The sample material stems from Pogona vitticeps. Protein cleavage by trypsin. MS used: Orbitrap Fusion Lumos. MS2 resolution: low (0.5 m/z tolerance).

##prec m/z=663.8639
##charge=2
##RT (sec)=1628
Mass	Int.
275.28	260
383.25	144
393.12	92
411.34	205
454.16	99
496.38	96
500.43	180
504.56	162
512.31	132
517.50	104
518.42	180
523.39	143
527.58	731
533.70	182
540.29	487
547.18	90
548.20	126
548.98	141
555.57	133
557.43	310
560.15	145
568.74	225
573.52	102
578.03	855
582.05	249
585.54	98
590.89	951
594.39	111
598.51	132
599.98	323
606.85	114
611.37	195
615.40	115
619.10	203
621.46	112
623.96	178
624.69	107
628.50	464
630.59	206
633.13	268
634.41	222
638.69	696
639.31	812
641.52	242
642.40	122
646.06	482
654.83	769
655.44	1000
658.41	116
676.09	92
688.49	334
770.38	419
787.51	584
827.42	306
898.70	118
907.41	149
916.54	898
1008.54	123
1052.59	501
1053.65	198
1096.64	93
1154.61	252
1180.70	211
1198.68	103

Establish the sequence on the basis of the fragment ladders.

The precursor is at m/z 663.8639, its charge is 2+, and its neutral mass is 1325.713 Da.

For the y series, read from the C-terminus and start from water plus a proton (19.018):
y2 275.28: +256.26 = tentatively K/Q + K/Q
y4 500.43: +225.15 = a mass that would fit K/Q + P
y5 557.43: +57.00 = G
y6 688.49: +131.06 = M
y7 787.51: +99.02 = V
y8 916.54: +129.03 = E
y9 1053.65: +137.11 = H
y10 1154.61: +100.96 = T
What remains between the final y ion and the whole peptide (MH+)? 172.11 = a mass that would fit A + T, or D + G

b ions read from the N-terminal end; the starting point is a proton (1.007):
b? 411.34: +410.33 = a gap that this step does not resolve
b? 540.29: +128.95 = E
b? 639.31: +99.02 = V
b? 770.38: +131.07 = M
b? 827.42: +57.04 = G
b? 1052.59: +225.17 = a mass that would fit K/Q + P
b? 1180.70: +128.11 = K/Q
What remains between the final b ion and the whole peptide (MH+, less water)? 128.01 = K/Q

From these steps alone: [172.11 Da]THEVMG[225.17 Da](K/Q)(K/Q).

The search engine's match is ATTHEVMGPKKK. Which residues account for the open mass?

172.11: AT, 172.085 by calculation
225.17: PK, 225.148 by calculation
Its calculated mass is 1325.713 Da, and the precursor gives 1325.713.

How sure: very strong
Peak annotations: 275.28 [y2]; 383.25 [a4]; 411.34 [b4]; 500.43 [y4]; 512.31 [a5]; 527.58 [y9++]; 540.29 [b5]; 557.43 [y5]; 578.03 [y10++]; 590.89 [b11++]; 611.37 [a6]; 628.50 [y11++]; 639.31 [b6]; 654.83 [parent-H2O++]; 688.49 [y6]; 770.38 [b7]; 787.51 [y7]; 827.42 [b8]; 916.54 [y8]; 1052.59 [b10]; 1053.65 [y9]; 1154.61 [y10]; 1180.70 [b11]